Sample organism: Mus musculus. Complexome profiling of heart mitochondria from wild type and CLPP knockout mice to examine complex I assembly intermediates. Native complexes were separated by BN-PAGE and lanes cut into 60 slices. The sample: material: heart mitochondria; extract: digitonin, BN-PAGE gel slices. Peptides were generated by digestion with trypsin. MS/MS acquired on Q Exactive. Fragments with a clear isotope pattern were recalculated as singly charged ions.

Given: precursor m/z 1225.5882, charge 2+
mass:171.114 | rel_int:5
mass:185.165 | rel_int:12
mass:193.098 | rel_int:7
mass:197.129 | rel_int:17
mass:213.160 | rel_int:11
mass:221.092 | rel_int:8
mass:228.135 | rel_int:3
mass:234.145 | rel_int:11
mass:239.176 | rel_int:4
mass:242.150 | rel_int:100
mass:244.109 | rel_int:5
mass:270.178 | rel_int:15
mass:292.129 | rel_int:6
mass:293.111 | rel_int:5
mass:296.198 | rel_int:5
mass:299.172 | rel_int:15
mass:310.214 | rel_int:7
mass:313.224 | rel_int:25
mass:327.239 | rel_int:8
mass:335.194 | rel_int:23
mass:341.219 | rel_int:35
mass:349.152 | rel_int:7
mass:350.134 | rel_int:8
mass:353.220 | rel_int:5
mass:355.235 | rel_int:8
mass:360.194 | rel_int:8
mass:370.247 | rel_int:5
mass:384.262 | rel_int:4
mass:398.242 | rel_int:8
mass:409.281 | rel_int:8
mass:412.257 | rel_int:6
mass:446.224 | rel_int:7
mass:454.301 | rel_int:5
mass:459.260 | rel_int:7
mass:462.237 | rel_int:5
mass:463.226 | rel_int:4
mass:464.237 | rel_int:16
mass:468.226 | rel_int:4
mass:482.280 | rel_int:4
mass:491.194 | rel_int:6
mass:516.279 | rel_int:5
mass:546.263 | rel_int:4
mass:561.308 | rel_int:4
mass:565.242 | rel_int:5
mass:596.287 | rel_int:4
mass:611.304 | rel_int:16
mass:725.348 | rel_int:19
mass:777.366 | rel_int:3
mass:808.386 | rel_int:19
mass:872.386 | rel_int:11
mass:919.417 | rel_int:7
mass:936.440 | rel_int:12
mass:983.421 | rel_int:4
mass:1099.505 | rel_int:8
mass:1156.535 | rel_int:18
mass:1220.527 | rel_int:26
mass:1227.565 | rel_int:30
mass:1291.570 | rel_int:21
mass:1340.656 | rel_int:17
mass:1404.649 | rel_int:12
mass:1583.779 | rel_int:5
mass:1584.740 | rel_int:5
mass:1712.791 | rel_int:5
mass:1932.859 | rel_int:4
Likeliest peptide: GALVLGYEGWLAGYQM[Oxidation]NFETSK, probability 99%
Modifications: oxidation on M16
Monoisotopic mass: 2449.1624 Da
Precursor error: -0.2 ppm
Species: Mus musculus
Order not fixed by the main ion series: G1-L3, G6-W10, G13-Q15, S21-K22
Peak assignments: y2 = 234.145 | y3 = 335.194 | y4 = 464.237 | y5 = 611.304 | y6 = 725.348 | y7 = 872.386 | y10 = 1220.527 | y11 = 1291.570 | y12 = 1404.649 | b3 = 242.150 | b4 = 341.219 | b5 = 454.301 | y4-18 = 446.224 | y7-64 = 808.386 | y8-64 = 936.440 | y8-17 = 983.421 | y9-64 = 1099.505 | y10-64 = 1156.535 | y11-64 = 1227.565 | y12-64 = 1340.656 | y15-64 = 1712.791 | a4 = 313.224 | internal LG = 171.114 | internal LV-28 = 185.165 | internal GY-28 = 193.098 | internal LV = 213.160 | internal GY = 221.092 | internal GW = 244.109 | internal YQ = 292.129 | internal YE = 293.111 | internal GYQ = 349.152 | internal GYE = 350.134